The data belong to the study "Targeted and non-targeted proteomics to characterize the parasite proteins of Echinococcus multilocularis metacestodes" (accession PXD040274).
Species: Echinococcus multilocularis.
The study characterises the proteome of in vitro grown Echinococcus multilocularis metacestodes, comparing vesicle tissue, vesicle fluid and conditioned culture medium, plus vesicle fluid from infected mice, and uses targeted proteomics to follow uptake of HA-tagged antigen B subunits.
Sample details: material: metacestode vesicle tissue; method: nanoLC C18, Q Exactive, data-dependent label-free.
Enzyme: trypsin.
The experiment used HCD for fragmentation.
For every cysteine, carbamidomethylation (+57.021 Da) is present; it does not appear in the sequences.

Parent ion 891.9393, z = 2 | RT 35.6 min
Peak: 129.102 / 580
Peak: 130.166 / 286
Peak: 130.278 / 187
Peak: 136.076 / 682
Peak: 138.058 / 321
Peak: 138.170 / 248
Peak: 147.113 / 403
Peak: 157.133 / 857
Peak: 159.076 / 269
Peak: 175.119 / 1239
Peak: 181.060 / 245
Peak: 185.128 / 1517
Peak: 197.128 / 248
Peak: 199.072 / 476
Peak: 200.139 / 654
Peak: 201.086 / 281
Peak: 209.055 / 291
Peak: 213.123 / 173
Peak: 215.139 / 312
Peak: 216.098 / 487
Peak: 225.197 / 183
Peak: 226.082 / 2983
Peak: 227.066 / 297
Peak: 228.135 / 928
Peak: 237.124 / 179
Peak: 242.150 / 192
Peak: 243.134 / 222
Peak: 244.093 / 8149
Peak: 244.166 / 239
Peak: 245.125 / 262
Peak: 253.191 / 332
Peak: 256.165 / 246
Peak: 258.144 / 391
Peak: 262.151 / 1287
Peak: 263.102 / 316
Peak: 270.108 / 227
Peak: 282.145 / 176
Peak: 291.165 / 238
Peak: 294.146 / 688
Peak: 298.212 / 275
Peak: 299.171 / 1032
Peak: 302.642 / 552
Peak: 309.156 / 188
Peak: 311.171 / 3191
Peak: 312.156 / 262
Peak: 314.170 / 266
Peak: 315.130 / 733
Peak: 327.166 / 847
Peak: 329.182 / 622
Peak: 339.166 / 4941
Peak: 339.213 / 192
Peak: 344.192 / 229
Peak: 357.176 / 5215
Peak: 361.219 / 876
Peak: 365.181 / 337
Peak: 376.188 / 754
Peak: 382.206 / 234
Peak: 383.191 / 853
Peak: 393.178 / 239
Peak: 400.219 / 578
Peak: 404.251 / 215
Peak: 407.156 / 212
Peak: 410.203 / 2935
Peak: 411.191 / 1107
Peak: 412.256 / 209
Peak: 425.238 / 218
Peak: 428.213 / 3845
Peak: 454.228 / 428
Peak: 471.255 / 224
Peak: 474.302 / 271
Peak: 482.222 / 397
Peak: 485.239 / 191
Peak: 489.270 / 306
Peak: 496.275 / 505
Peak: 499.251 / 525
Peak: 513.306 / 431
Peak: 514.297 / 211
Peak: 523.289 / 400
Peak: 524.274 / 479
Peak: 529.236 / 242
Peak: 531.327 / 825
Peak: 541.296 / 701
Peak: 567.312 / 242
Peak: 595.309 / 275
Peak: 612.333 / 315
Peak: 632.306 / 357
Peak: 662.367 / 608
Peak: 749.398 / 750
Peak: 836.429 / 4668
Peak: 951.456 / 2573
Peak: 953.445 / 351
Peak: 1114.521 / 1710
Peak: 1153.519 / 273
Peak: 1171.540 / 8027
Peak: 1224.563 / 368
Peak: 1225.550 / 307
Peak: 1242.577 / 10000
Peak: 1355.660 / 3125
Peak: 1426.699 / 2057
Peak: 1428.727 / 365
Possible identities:
1. ENIAIAGYDSSMGLVSR - 99%
Calculated mass: 1781.8618 Da
Precursor error: +1.3 ppm
Cleavages seen: 15 of 16
Species: Echinococcus multilocularis
Precursor neutral mass: 1781.864 Da
Stretches of unproven order: E1-N2
Peak identities: 136.076 [imm. Y], 157.133 [internal IA-CO], 175.119 [y1], 185.128 [internal IA], 200.139 [internal NI-CO], 216.098 [a2], 226.082 [b2-H2O], 227.066 [b2-NH3], 228.135 [internal NI], 242.150 [internal IAG], 244.093 [b2], 245.125 [y2-NH3], 256.165 [internal AIA], 262.151 [y2], 298.212 [internal IAI], 299.171 [internal NIA], 329.182 [a3], 339.166 [b3-H2O], 344.192 [y3-NH3], 357.176 [b3], 361.219 [y3], 400.219 [a4], 407.156 [internal AGYD], 410.203 [b4-H2O], 411.191 [b4-NH3], 412.256 [internal NIAI], 428.213 [b4], 474.302 [y4], 513.306 [a5], 514.297 [y5-NH3], 523.289 [b5-H2O], 524.274 [b5-NH3], 531.327 [y5], 541.296 [b5], 595.309 [b6-NH3], 612.333 [b6], 662.367 [y6], 749.398 [y7], 836.429 [y8], 951.456 [y9], 1114.521 [y10], 1153.519 [y11-H2O], 1171.540 [y11], 1224.563 [y12-H2O], 1225.550 [y12-NH3], 1242.577 [y12], 1355.660 [y13], 1426.699 [y14]